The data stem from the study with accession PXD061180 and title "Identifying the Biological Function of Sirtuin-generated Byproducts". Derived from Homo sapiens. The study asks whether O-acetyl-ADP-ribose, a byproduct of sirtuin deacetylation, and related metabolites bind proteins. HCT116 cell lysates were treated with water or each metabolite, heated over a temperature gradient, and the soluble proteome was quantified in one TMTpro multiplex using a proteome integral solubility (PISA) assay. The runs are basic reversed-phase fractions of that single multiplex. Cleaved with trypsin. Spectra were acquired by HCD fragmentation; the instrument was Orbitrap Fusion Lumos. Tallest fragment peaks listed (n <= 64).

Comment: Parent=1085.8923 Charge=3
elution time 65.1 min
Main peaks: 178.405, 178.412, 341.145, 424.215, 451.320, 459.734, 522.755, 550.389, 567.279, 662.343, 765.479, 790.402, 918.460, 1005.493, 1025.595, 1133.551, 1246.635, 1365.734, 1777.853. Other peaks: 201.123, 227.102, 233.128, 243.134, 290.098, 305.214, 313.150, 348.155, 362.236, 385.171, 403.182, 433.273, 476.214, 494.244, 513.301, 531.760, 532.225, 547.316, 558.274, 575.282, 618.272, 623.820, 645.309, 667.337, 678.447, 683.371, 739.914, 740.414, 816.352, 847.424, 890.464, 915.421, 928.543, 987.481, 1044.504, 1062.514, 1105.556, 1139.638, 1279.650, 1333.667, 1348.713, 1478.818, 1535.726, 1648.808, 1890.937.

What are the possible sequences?
(tmtpro)-GANDQGASGALSSDLELPENPYSQVK(tmtpro)
How sure: near certain, 99%
Competing matches: none

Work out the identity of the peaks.
201.123 [int. LS]; 227.102 [int. PE]; 243.134 [int. LE]; 290.098 [int. SSD]; 305.214 [whole tag]; 341.145 [int. PEN]; 348.155 [int. PYS]; 362.236 [b1]; 403.182 [int. LSSD]; 433.273 [b2]; 451.320 [y1]; 476.214 [int. PYSQ]; 513.301 [y6++]; 547.316 [b3]; 550.389 [y2]; 575.282 [int. PYSQV]; 662.343 [b4]; 678.447 [y3]; 683.371 [y9++]; 739.914 [y10++]; 740.414 [y10++ 13C]; 765.479 [y4]; 790.402 [b5]; 847.424 [b6]; 890.464 [a7]; 918.460 [b7]; 928.543 [y5]; 987.481 [b8-H2O]; 1005.493 [b8]; 1025.595 [y6]; 1044.504 [b9-H2O]; 1062.514 [b9]; 1105.556 [a10]; 1133.551 [b10]; 1139.638 [y7]; 1246.635 [b11]; 1333.667 [b12]; 1348.713 [y9-NH3]; 1365.734 [y9]; 1478.818 [y10]; 1535.726 [b14]; 1648.808 [b15]; 1777.853 [b16]; 1890.937 [b17]

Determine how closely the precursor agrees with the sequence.
The calculated m/z is 1085.8923, so the error is 0.0 ppm.

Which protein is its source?
Cingulin (CGN, Q9P2M7), residues 84 to 109.

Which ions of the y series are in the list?
y1, y2, y3, y4, y5, y6, y7, y9 and y10.

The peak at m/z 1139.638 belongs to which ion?
Ion: y7. m/z: 1139.638. Corresponds to the last 7 residues (NPYSQVK), charge 1+.